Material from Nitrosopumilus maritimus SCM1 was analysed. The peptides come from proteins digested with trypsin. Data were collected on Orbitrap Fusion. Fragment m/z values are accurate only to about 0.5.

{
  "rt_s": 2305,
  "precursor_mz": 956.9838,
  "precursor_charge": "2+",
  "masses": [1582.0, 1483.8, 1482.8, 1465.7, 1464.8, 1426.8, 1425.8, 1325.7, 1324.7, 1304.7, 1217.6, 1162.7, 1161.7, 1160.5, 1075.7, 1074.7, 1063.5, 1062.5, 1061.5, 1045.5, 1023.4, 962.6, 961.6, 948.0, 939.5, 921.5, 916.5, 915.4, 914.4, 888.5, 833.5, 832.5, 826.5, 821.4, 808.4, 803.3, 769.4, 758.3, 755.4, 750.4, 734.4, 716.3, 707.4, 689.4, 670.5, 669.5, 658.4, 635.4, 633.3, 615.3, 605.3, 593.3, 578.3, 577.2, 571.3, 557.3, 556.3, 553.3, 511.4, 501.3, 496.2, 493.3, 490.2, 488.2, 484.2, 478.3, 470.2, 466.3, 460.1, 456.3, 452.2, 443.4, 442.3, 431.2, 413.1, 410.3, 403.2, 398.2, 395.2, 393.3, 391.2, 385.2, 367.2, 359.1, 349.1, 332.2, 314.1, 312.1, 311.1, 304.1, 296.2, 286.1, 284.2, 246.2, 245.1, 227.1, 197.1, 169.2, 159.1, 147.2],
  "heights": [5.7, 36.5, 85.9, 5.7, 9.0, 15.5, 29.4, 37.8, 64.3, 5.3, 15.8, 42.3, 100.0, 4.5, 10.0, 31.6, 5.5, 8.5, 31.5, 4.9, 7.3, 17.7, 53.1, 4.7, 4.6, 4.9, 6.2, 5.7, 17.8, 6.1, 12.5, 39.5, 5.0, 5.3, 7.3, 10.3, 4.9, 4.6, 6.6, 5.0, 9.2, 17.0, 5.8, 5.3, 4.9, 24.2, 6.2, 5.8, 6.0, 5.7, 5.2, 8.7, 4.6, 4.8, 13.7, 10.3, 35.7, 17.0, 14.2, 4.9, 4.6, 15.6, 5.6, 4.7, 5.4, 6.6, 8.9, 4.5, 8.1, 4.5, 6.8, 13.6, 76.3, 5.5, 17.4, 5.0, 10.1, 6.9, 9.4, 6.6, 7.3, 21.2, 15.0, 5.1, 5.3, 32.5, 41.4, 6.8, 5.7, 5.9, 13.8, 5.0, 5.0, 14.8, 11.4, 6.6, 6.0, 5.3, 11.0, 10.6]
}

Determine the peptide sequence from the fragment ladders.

The precursor ion at m/z 956.9838 carries charge 2+, so its neutral mass is 1911.953 Da.

y series, reading in from the C-terminus, initial value water plus a proton (19.018):
y1 147.2: +128.2 = K/Q
y2 246.2: +99.0 = V
y4 442.3: +196.1 = possibly P + V
y5 556.3: +114.0 = N
y6 669.5: +113.2 = L/I
y7 832.5: +163.0 = Y
y8 961.6: +129.1 = E
y9 1074.7: +113.1 = L/I
y10 1161.7: +87.0 = S
y11 1324.7: +163.0 = Y
y12 1425.8: +101.1 = T
y13 1482.8: +57.0 = G
y14 1582.0: +99.2 = V
From: last y ion; to: whole peptide (MH+); difference: 331.0 = an unresolved gap

Beginning at a proton (1.007), read the b ions from the N-terminus:
b2 245.1: +244.1 = possibly D + E, or F + P, or L/I + M, or M(+15.99) + P
b3 332.2: +87.1 = S
b4 431.2: +99.0 = V
b5 488.2: +57.0 = G

So far the sequence reads [244.1 Da]SVGTYSLEYLN[196.1 Da]V(K/Q), with masses in place of the unread parts. Mass does not tell L from I, so L stands for either.

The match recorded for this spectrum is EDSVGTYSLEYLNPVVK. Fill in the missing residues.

The gap of 244.1 is ED, calculated 244.070.
The gap of 196.1 is PV, calculated 196.121.
Total: 1911.947 Da calculated, 1911.953 Da from the precursor.

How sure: 99%
Interpreted peaks: 147.2 y1+, 246.2 y2+, 442.3 y4+, 556.3 y5+, 669.5 y6+, 832.5 y7+, 961.6 y8+, 1074.7 y9+, 1161.7 y10+, 1324.7 y11+, 1425.8 y12+, 1482.8 y13+, 1582.0 y14+, 245.1 b2+, 332.2 b3+, 431.2 b4+, 488.2 b5+, 1464.8 y13-H2O+, 227.1 b2-H2O+, 314.1 b3-H2O+, 413.1 b4-H2O+, 470.2 b5-H2O+, 571.3 b6-H2O+, 734.4 b7-H2O+, 821.4 b8-H2O+, 304.1 a3+, 403.2 a4+, 948.0 precursor-H2O++, 443.4 y4+ isotope, 557.3 y5+ isotope, 670.5 y6+ isotope, 833.5 y7+ isotope, 962.6 y8+ isotope, 1075.7 y9+ isotope, 1162.7 y10+ isotope, 1325.7 y11+ isotope, 1426.8 y12+ isotope, 1483.8 y13+ isotope